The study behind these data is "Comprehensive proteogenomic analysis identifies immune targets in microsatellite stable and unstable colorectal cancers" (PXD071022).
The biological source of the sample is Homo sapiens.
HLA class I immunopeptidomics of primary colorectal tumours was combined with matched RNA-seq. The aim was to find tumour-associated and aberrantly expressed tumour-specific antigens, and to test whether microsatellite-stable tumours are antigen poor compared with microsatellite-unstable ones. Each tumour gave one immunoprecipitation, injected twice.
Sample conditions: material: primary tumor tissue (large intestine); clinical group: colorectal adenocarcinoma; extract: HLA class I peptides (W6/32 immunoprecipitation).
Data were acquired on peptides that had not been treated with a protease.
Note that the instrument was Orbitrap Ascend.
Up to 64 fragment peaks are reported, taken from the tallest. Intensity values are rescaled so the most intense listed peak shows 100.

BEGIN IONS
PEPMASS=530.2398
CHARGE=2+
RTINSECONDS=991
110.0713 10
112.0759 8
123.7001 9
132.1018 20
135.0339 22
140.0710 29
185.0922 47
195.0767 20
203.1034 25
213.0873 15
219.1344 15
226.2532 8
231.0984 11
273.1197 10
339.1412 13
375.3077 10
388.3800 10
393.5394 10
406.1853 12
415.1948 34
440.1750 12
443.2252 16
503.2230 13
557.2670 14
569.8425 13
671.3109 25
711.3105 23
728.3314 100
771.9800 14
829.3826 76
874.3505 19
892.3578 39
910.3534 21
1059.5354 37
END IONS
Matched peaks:
  132.10 y1+ +L
  219.13 y2+ +S
  443.23 y4+ +HS
  557.27 y5+ +N
  671.31 y6+ +N
  728.33 y7+ +G
  829.38 y8+ +T
  415.19 y8++
  231.10 b2+ +ET
  711.31 y7-NH3+
  406.19 y8-H2O++
  213.09 b2-H2O+
  203.10 a2+
  273.12 internal-TGN
  339.14 internal-NHS
  110.07 immonium H
Best hit: ETTGNNHSSL
Estimated probability: 99%
Modified residues: none
Chemical formula: C41H66N14O19
Precursor mass error: +2.1 ppm
Bonds covered: 7 of 9
Protein match: Forkhead box protein P1 (FOXP1, Q9H334)
Species: Homo sapiens